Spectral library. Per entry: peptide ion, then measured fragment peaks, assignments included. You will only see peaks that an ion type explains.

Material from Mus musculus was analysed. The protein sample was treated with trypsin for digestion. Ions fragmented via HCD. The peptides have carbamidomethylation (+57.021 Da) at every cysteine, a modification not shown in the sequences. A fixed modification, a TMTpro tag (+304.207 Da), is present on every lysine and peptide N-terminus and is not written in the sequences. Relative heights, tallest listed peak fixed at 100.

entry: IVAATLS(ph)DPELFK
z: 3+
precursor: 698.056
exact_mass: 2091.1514
ms2:
  - {mz: 598.388, intensity: 100.0, assignment: "y2"}
  - {mz: 451.320, intensity: 80.7, assignment: "y1"}
  - {mz: 659.440, intensity: 70.7, assignment: "b4"}
  - {mz: 588.403, intensity: 57.9, assignment: "b3"}
  - {mz: 227.102, intensity: 45.1, assignment: "internal PE"}
  - {mz: 418.298, intensity: 42.3, assignment: "b1"}
  - {mz: 517.366, intensity: 41.3, assignment: "b2"}
  - {mz: 760.488, intensity: 40.4, assignment: "b5"}
  - {mz: 711.471, intensity: 37.2, assignment: "y3"}
  - {mz: 1057.619, intensity: 26.1, assignment: "b8-H3PO4"}
  - {mz: 199.108, intensity: 25.0, assignment: "internal PE-CO"}
  - {mz: 305.214, intensity: 17.4, assignment: "cleaved tag"}
  - {mz: 742.477, intensity: 17.0, assignment: "b5-H2O"}
  - {mz: 937.566, intensity: 16.3, assignment: "y5"}
  - {mz: 340.186, intensity: 15.0, assignment: "internal PEL"}
  - {mz: 390.303, intensity: 14.7, assignment: "a1"}
  - {mz: 840.514, intensity: 13.0, assignment: "y4"}
  - {mz: 120.081, intensity: 11.2, assignment: "imm. F"}
  - {mz: 469.287, intensity: 6.3, assignment: "y5(2+)"}
  - {mz: 822.503, intensity: 5.2, assignment: "y4-H2O"}
  - {mz: 197.128, intensity: 5.2, assignment: "internal TL-H2O"}
  - {mz: 215.139, intensity: 4.4, assignment: "internal TL"}
  - {mz: 342.129, intensity: 4.2, assignment: "internal DPE"}
  - {mz: 460.282, intensity: 4.2, assignment: "y5-H2O(2+)"}
  - {mz: 631.446, intensity: 3.9, assignment: "a4"}
  - {mz: 213.087, intensity: 3.8, assignment: "internal DP"}
Certainty: fairly high, 95%

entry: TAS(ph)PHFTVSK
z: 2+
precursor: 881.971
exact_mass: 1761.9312
ms2:
  - {mz: 832.982, intensity: 100.0, assignment: "precursor-H3PO4(2+)"}
  - {mz: 546.320, intensity: 55.6, assignment: "b3-H3PO4"}
  - {mz: 1119.645, intensity: 29.6, assignment: "y7"}
  - {mz: 538.351, intensity: 29.0, assignment: "y2"}
  - {mz: 885.534, intensity: 28.2, assignment: "y5"}
  - {mz: 738.466, intensity: 27.0, assignment: "y4"}
  - {mz: 406.261, intensity: 18.1, assignment: "b1"}
  - {mz: 451.319, intensity: 16.9, assignment: "y1"}
  - {mz: 780.430, intensity: 16.0, assignment: "b5-H3PO4"}
  - {mz: 305.214, intensity: 13.6, assignment: "cleaved tag"}
  - {mz: 637.419, intensity: 13.3, assignment: "y3"}
  - {mz: 477.298, intensity: 13.2, assignment: "b2"}
  - {mz: 1028.544, intensity: 10.2, assignment: "b7-H3PO4"}
  - {mz: 927.498, intensity: 10.0, assignment: "b6-H3PO4"}
  - {mz: 1127.613, intensity: 9.4, assignment: "b8-H3PO4"}
  - {mz: 1022.594, intensity: 8.0, assignment: "y6"}
Certainty: high, 99%

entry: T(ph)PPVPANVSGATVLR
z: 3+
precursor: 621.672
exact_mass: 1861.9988
ms2:
  - {mz: 703.408, intensity: 100.0, assignment: "y7"}
  - {mz: 283.139, intensity: 46.8, assignment: "internal PAN"}
  - {mz: 1084.608, intensity: 43.4, assignment: "y11"}
  - {mz: 486.228, intensity: 39.9, assignment: "b1"}
  - {mz: 616.376, intensity: 37.2, assignment: "y6"}
  - {mz: 916.518, intensity: 33.5, assignment: "y9"}
  - {mz: 779.400, intensity: 33.4, assignment: "b4"}
  - {mz: 485.303, intensity: 31.0, assignment: "b2-H3PO4"}
  - {mz: 987.555, intensity: 24.4, assignment: "y10"}
  - {mz: 175.119, intensity: 22.9, assignment: "y1"}
  - {mz: 802.475, intensity: 22.1, assignment: "y8"}
  - {mz: 305.214, intensity: 17.3, assignment: "cleaved tag"}
  - {mz: 681.423, intensity: 16.0, assignment: "b4-H3PO4"}
  - {mz: 1067.585, intensity: 13.0, assignment: "y11-NH3"}
  - {mz: 751.406, intensity: 13.0, assignment: "a4"}
  - {mz: 382.208, intensity: 11.3, assignment: "internal VPAN"}
  - {mz: 271.176, intensity: 10.7, assignment: "y2-NH3"}
  - {mz: 899.492, intensity: 7.2, assignment: "y9-NH3"}
  - {mz: 469.239, intensity: 5.5, assignment: "internal PANVS"}
  - {mz: 583.281, intensity: 5.5, assignment: "b2"}
Certainty: high, 99%

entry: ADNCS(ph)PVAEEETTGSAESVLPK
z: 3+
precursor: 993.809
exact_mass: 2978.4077
ms2:
  - {mz: 548.371, intensity: 100.0, assignment: "y2"}
  - {mz: 834.371, intensity: 24.9, assignment: "b5-H3PO4"}
  - {mz: 661.455, intensity: 23.4, assignment: "y3"}
  - {mz: 451.319, intensity: 19.6, assignment: "y1"}
  - {mz: 1128.469, intensity: 12.3, assignment: "b7"}
  - {mz: 491.277, intensity: 9.4, assignment: "b2"}
  - {mz: 605.320, intensity: 8.7, assignment: "b3"}
  - {mz: 1199.502, intensity: 8.2, assignment: "b8"}
  - {mz: 259.092, intensity: 5.1, assignment: "internal EE"}
  - {mz: 1100.472, intensity: 5.1, assignment: "a7"}
  - {mz: 305.214, intensity: 5.0, assignment: "cleaved tag"}
  - {mz: 201.087, intensity: 5.0, assignment: "internal AE"}
  - {mz: 1030.491, intensity: 4.9, assignment: "b7-H3PO4"}
  - {mz: 330.129, intensity: 4.5, assignment: "internal AEE"}
  - {mz: 274.690, intensity: 3.8, assignment: "y2(2+)"}
  - {mz: 376.250, intensity: 3.8, assignment: "b1"}
  - {mz: 765.349, intensity: 3.7, assignment: "b4"}
  - {mz: 241.081, intensity: 3.5, assignment: "internal EE-H2O"}
  - {mz: 760.524, intensity: 3.4, assignment: "y4"}
  - {mz: 1328.541, intensity: 3.2, assignment: "b9"}
  - {mz: 1101.536, intensity: 2.8, assignment: "b8-H3PO4"}
  - {mz: 847.557, intensity: 2.7, assignment: "y5"}
  - {mz: 976.598, intensity: 2.6, assignment: "y6"}
  - {mz: 169.133, intensity: 2.5, assignment: "internal PV-CO"}
  - {mz: 345.140, intensity: 2.4, assignment: "internal GSAE"}
  - {mz: 159.076, intensity: 2.3, assignment: "internal TG"}
  - {mz: 197.128, intensity: 2.3, assignment: "internal PV"}
Certainty: high, 99%